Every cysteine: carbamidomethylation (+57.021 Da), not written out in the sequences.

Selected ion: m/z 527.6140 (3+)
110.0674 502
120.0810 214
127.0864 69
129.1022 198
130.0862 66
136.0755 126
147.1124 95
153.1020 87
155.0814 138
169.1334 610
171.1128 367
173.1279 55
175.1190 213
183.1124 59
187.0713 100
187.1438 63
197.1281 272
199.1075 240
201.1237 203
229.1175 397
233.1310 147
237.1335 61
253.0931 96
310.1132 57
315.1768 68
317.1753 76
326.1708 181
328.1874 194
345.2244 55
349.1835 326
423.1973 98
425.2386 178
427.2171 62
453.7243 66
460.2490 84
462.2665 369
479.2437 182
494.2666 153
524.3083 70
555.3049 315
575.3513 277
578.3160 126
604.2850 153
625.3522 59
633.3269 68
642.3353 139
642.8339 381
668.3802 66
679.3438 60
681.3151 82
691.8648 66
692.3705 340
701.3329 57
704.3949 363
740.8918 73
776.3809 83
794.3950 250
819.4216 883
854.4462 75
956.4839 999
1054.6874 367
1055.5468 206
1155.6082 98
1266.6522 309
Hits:
  TPVEVVHDELISSR, high
Formula: C68H113N19O24; Calculated mass: 1579.8206 Da; Bonds covered: 11 of 13; Source protein: Ankyrin repeat protein (SMACR_04900, A0A8S8ZRJ0); Protein's organism: Sordaria macrospora; Precursor neutral mass: 1579.820 Da; Stretches of unproven order: T1-P2
Peak identities:
| m/z | ion |
|---|---|
| 175.12 | y1+ |
| 349.18 | y3+ |
| 462.27 | y4+ |
| 575.35 | y5+ |
| 704.39 | y6+ |
| 819.42 | y7+ |
| 956.48 | y8+ |
| 1055.55 | y9+ |
| 642.34 | y11++ |
| 691.86 | y12++ |
| 199.11 | b2+ |
| 427.22 | b4+ |
| 625.35 | b6+ |
| 633.33 | y11-H2O++ |
| 171.11 | a2+ |
| 326.17 | internal PVE |
| 328.19 | internal VEV |
| 425.24 | internal PVEV |
| 524.31 | internal PVEVV |

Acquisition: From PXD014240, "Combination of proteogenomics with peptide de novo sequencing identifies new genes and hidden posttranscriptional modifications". The sample was taken from Sordaria macrospora. Sample conditions: strain: R19027 (wild type); genotype: wild type; genome: PRJNA391581; material: mycelium; time: 7 days; medium: BMM liquid medium; method: trypsin digestion, pH 8. Peptides were generated by digestion with trypsin.